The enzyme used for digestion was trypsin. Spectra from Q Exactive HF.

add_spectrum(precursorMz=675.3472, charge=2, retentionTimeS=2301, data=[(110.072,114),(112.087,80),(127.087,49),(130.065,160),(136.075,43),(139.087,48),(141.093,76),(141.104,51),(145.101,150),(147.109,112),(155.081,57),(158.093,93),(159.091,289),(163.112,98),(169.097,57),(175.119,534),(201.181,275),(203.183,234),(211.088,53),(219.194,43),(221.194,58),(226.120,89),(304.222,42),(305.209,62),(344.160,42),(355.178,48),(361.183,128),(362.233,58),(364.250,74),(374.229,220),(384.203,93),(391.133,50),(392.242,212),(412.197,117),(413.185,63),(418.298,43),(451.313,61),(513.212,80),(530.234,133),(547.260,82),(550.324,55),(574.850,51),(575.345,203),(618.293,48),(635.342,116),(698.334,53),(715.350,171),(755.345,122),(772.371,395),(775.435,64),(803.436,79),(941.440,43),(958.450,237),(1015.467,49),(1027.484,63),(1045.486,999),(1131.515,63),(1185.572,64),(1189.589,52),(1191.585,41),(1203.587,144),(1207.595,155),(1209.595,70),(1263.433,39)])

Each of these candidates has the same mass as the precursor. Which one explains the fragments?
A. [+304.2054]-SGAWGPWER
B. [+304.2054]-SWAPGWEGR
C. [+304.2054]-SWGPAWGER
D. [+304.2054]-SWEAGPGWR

[+304.2054]-SWGPAWGER, labeled C. Series b and y, matched ions: 3 for A, 7 for B, 10 for C and 4 for D.

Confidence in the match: 0.99
Peak labels:
y1: 175.12
y7: 772.37
imm W: 159.09
y8: 958.45
b1: 392.24
y6: 715.35
y4-NH3: 530.23
y3: 361.18
y7-NH3: 755.35
internal WGPA: 412.20
b3: 635.34
y1-NH3: 158.09
internal GPA: 226.12
y4: 547.26
imm R-NH3: 112.09
b5: 803.44
a1: 364.25
a5: 775.44
whole tag: 305.21
a2: 550.32
internal PAW: 355.18
y5: 618.29
y3-NH3: 344.16